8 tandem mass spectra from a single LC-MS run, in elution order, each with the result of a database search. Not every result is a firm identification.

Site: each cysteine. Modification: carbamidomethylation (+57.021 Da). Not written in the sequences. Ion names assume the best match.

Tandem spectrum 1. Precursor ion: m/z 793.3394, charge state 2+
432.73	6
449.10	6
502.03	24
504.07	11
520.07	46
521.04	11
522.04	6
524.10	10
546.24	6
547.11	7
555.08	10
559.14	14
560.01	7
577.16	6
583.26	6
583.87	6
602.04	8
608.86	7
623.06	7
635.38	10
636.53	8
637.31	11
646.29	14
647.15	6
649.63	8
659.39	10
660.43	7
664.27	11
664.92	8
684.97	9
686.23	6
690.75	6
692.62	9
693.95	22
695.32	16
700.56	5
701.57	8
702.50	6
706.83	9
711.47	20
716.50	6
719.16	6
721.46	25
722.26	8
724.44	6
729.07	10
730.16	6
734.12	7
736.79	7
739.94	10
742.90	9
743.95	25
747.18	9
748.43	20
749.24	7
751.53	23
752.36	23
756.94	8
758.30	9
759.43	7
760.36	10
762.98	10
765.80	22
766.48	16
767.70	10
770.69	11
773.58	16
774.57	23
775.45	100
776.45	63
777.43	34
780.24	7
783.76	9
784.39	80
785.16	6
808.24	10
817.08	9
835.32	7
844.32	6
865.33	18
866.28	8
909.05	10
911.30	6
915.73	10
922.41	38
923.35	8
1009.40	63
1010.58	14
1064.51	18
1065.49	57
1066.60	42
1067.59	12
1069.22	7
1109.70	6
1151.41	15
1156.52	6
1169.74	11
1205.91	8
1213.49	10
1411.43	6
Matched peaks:
* 637.31 = y6
* 751.53 = y8
* 808.24 = y9
* 865.33 = y10
* 922.41 = y11
* 1009.40 = y12
* 1156.52 = y13
* 1213.49 = y14
* 577.16 = b8
* 664.27 = b9
* 835.32 = b12
* 1411.43 = b19
* 559.14 = b8-H2O
* 646.29 = b9-H2O
* 760.36 = b11-H2O
* 1151.41 = b16-H2O
* 721.46 = y18²⁺ or b10
* 784.39 = precursor-H2O²⁺
* 647.15 = b9-H2O 13C
* 866.28 = y10 13C
* 923.35 = y11 13C
* 1010.58 = y12 13C
Assignment: SGGGGGGFSGGGGGGYGGQR (almost certain, 99%)
PTMs: none
Explained intensity: 28%
Bond coverage: 9 of 19
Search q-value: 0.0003
Stretches of unproven order: S1-G6, G15-Q19

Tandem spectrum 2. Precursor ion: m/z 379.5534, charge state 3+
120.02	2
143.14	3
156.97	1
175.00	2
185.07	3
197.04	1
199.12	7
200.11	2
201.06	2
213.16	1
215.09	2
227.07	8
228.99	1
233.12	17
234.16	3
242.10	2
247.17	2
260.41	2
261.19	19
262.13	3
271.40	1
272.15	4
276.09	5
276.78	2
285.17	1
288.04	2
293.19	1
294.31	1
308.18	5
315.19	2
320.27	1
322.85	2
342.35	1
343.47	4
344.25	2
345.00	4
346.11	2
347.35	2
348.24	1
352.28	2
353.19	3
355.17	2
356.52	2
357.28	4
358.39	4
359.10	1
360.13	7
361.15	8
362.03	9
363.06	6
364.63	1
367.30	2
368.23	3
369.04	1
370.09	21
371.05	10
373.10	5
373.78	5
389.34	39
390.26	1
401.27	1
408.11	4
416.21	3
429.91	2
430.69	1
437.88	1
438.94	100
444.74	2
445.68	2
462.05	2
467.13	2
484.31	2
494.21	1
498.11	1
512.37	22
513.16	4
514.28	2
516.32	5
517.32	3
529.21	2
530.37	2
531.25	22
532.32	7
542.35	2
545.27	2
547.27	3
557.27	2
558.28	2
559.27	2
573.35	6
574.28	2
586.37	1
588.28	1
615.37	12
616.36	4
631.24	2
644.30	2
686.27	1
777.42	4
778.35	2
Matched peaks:
* 357.28 = y3
* 777.42 = y7
* 389.34 = y7²⁺
* 438.94 = y8²⁺
* 512.37 = y9²⁺
* 261.19 = b2
* 360.13 = b3
* 233.12 = a2
* 778.35 = y7 13C
Assignment: IFVPEGHPLK (highly likely, 90%)
PTMs: none
Explained intensity: 43%
Bond coverage: 4 of 9
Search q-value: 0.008
Stretches of unproven order: P4-H7, P8-K10

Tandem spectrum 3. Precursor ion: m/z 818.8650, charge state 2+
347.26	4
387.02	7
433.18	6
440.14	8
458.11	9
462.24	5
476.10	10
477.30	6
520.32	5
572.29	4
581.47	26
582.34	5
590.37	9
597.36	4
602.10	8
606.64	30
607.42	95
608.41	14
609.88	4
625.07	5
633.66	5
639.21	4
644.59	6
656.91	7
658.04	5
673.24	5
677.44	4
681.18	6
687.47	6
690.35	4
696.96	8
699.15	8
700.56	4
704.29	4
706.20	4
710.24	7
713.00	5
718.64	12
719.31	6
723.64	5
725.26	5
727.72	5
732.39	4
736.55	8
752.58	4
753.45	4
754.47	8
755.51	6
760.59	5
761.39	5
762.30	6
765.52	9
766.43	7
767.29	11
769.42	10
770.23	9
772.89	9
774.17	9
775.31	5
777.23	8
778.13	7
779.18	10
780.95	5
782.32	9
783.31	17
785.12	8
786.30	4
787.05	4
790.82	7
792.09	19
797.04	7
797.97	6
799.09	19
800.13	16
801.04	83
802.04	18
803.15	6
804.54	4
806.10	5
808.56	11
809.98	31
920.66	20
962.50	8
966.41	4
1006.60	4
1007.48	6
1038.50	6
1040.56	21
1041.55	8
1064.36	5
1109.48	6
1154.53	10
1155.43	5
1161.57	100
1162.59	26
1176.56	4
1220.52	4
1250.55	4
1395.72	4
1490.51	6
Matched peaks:
* 347.26 = y3
* 462.24 = y4
* 690.35 = y6
* 920.66 = y8
* 1007.48 = y9
* 1161.57 = y11
* 581.47 = y11²⁺
* 754.47 = y15²⁺
* 476.10 = b5
* 458.11 = b5-H2O
* 699.15 = b8-H2O
* 809.98 = precursor-H2O²⁺
* 1162.59 = y11 13C
Assignment: EDSGSPGSTEDLDLSK (highly likely, 95%)
PTMs: none
Explained intensity: 24%
Bond coverage: 7 of 15
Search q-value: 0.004
Stretches of unproven order: D2-S5, P6-G7, T9-E10, D11-L12, L14-K16

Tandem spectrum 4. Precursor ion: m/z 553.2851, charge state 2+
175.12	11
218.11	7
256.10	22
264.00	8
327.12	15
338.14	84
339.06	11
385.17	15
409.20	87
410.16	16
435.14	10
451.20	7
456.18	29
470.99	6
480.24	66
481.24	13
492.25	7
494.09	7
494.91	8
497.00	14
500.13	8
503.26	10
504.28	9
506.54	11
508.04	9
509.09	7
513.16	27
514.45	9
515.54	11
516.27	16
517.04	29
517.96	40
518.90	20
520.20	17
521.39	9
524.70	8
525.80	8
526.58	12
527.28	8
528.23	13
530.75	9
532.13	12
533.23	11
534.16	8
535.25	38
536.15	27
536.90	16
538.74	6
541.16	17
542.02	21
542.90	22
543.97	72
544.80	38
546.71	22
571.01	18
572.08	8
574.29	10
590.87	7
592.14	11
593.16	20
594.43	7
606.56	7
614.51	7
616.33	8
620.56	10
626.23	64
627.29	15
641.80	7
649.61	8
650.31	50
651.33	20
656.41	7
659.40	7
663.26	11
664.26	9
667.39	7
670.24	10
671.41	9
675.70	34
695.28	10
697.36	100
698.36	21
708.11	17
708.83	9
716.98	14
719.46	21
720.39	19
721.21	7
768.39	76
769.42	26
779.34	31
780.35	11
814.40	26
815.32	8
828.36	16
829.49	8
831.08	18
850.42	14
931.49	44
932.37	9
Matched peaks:
* 175.12 = y1
* 338.14 = y2
* 409.20 = y3
* 480.24 = y4
* 650.31 = y6
* 779.34 = y7
* 850.42 = y8
* 256.10 = b3
* 327.12 = b4
* 456.18 = b5
* 513.16 = b6
* 626.23 = b7
* 697.36 = b8
* 768.39 = b9
* 931.49 = b10
* 543.97 = precursor-H2O²⁺
* 410.16 = y3 13C
* 481.24 = y4 13C
* 627.29 = b7 13C
* 651.33 = y6 13C
* 698.36 = b8 13C
* 769.42 = b9 13C
* 780.35 = y7 13C
* 932.37 = b10 13C
Assignment: [Acetyl]-AAAAEGLAAYR (almost certain, 99%)
PTMs: acetylation on the N-terminus
Explained intensity: 48%
Bond coverage: 8 of 10
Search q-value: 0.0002
Stretches of unproven order: A1-A3

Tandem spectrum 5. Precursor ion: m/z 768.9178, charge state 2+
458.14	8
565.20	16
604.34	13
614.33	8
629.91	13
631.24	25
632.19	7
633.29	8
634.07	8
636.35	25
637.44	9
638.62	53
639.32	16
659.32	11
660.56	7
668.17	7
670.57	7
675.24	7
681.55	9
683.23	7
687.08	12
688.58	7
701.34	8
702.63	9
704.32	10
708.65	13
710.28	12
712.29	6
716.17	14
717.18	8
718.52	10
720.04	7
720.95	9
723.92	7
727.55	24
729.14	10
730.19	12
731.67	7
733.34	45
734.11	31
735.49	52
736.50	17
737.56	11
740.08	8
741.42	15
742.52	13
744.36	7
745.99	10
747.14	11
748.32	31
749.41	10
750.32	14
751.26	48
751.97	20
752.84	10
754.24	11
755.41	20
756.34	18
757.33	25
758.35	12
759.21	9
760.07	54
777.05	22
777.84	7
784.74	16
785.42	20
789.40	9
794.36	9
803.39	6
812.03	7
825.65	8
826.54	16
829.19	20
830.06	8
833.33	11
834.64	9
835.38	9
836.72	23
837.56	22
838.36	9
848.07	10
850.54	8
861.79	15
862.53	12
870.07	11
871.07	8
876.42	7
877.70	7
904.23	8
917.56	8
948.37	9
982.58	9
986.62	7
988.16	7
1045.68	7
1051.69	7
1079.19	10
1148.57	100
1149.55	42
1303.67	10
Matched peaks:
* 789.40 = y7
* 1051.69 = y9
* 1148.57 = y10
* 638.62 = y11²⁺
* 633.29 = b5
* 748.32 = b6
* 1303.67 = b11
* 760.07 = precursor-H2O²⁺
* 749.41 = b6 13C
* 1149.55 = y10 13C
Assignment: LFKPFDELVVDSK (almost certain, 99%)
PTMs: none
Explained intensity: 22%
Bond coverage: 6 of 12
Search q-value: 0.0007
Stretches of unproven order: L1-F2, E7-D11, S12-K13

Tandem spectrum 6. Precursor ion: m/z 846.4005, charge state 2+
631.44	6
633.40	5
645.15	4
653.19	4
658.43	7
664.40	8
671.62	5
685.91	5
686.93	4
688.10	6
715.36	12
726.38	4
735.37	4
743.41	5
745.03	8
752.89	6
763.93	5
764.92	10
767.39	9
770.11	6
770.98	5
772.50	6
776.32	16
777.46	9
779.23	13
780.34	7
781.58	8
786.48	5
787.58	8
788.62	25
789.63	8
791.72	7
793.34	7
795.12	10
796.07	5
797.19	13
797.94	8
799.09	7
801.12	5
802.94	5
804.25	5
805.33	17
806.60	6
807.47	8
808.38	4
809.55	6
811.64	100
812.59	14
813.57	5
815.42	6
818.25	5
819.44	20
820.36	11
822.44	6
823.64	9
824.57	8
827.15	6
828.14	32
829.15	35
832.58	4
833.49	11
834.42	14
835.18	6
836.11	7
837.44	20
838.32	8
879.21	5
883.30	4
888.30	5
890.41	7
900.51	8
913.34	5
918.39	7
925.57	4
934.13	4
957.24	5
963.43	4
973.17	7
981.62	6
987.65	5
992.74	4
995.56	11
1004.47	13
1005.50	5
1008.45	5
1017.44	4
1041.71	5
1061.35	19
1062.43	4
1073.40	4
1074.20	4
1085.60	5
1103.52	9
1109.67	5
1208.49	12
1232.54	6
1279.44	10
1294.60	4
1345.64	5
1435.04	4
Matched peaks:
* 890.41 = y7
* 1004.47 = y8
* 1061.35 = y9
* 1208.49 = y10
* 1279.44 = y11
* 1232.54 = b11
* 837.44 = precursor-H2O²⁺
* 1005.50 = y8 13C
* 1062.43 = y9 13C
Assignment: IDLAAFGNWEDSPEK (more likely than not, 80%); else something unlisted (less likely, 20%)

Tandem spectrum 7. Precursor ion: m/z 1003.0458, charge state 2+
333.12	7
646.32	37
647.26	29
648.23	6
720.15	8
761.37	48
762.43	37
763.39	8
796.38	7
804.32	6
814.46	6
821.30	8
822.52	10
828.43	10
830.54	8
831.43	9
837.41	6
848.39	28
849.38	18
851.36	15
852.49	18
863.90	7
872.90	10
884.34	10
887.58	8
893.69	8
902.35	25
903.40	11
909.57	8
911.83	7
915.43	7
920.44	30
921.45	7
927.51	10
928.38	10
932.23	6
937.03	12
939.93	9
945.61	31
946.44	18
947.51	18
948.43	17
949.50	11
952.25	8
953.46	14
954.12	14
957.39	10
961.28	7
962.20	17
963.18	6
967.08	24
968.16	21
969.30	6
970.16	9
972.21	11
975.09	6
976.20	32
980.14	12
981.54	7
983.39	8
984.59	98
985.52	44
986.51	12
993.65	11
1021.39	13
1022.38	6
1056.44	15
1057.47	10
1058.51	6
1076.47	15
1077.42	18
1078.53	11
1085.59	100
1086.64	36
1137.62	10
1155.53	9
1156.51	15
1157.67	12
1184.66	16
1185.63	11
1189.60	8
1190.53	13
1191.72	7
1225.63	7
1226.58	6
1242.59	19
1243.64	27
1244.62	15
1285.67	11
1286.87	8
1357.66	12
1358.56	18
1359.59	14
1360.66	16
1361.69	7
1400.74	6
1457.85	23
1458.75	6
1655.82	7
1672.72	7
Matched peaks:
* 333.12 = y3
* 830.54 = y8
* 887.58 = y9
* 984.59 = y10
* 1085.59 = y11
* 1184.66 = y12
* 1285.67 = y13
* 1400.74 = y14
* 1457.85 = y15
* 837.41 = y17²⁺
* 872.90 = y18²⁺
* 720.15 = b7
* 821.30 = b8
* 920.44 = b9
* 1021.39 = b10
* 1672.72 = b17
* 804.32 = b8-NH3
* 902.35 = b9-H2O
* 903.40 = b9-H2O 13C
* 921.45 = b9 13C
* 985.52 = y10 13C
* 1022.38 = b10 13C
* 1086.64 = y11 13C
* 1185.63 = y12 13C
* 1286.87 = y13 13C
* 1458.75 = y15 13C
Assignment: FIASEGDTVTPGTIVAIVSK (almost certain, 98%)
PTMs: none
Explained intensity: 34%
Bond coverage: 11 of 19
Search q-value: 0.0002
Stretches of unproven order: F1-I2, S4-E5, T13-I17, V18-K20

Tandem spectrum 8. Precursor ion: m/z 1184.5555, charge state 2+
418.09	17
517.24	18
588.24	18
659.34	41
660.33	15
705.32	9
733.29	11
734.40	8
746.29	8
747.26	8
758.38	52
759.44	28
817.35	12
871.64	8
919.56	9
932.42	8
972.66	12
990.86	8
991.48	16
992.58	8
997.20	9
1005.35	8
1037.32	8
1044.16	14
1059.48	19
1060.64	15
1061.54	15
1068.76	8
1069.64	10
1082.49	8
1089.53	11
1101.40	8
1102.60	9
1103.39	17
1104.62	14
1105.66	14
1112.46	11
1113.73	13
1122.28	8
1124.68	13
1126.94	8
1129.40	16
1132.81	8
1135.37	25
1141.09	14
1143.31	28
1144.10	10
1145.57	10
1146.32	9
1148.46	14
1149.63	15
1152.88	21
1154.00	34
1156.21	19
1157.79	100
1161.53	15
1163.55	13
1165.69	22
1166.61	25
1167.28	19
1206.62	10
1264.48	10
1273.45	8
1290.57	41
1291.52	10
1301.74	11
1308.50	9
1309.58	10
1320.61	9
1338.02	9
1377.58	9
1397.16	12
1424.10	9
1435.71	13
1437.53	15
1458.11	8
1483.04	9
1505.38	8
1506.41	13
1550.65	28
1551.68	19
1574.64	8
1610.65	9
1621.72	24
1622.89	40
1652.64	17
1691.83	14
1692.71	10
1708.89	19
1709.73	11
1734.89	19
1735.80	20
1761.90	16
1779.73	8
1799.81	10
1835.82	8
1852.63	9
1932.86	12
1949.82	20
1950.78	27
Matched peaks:
* 733.29 = y7
* 991.48 = y9
* 1290.57 = y12
* 1437.53 = y13
* 1652.64 = y15
* 1799.81 = y16
* 1135.37 = b9
* 1264.48 = b10
* 1377.58 = b11
* 659.34 = y6-NH3
* 1273.45 = y12-NH3
* 660.33 = y6-NH3 13C
* 992.58 = y9 13C
* 1291.52 = y12 13C
Assignment: LYEYFSQFGEIEEGPLGFDK (highly likely, 90%)
PTMs: none
Explained intensity: 15%
Bond coverage: 8 of 19
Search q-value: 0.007
Stretches of unproven order: L1-Y4, S6-Q7, G14-K20

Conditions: The digestion used trypsin. Fragmentation was done with CID. MS2 resolution: low (0.5 m/z tolerance).